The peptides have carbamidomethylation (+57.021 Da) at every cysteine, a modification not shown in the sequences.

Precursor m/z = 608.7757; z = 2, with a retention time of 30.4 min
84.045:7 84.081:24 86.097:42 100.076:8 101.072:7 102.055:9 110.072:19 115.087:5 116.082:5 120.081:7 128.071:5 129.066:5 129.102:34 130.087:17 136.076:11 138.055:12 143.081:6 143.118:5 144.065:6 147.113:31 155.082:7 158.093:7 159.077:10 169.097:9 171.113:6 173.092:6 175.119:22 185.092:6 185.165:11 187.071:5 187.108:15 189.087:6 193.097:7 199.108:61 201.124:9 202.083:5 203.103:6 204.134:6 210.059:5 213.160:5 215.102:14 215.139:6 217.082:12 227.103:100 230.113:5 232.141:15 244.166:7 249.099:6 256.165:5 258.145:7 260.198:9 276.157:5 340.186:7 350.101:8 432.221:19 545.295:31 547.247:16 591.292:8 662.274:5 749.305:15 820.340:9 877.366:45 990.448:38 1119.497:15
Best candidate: PEIGASDDAEGR (99%)
Molecular formula: C48H77N15O22 | Theoretical neutral mass: 1215.5368 Da | Precursor mass error: +0.1 ppm | Share of listed intensity explained: 53% | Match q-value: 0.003 | Protein: alpha-1,2-Mannosidase (mans-1, P90787) | Position in protein: 78-89 | Taxon: Caenorhabditis elegans
Explained peaks:
- y1, 175.119
- y2, 232.141
- y4, 432.221
- y5, 547.247
- y6, 662.274
- y7, 749.305
- y8, 820.340
- y9, 877.366
- y10, 990.448
- y11, 1119.497
- b2, 227.103
- b3, 340.186
- y1-NH3, 158.093
- a2, 199.108
- internal GA-CO, 101.072
- internal GA, 129.066
- internal IG-CO, 143.118
- internal AS, 159.077
- internal IG, 171.113
- internal DA, 187.071
- E-H2O immonium, 84.045
- L/I immonium, 86.097
- E immonium, 102.055

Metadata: The study covers Caenorhabditis elegans and Homo sapiens. enzyme=trypsin. MS/MS on Q Exactive HF, fragmentation by HCD.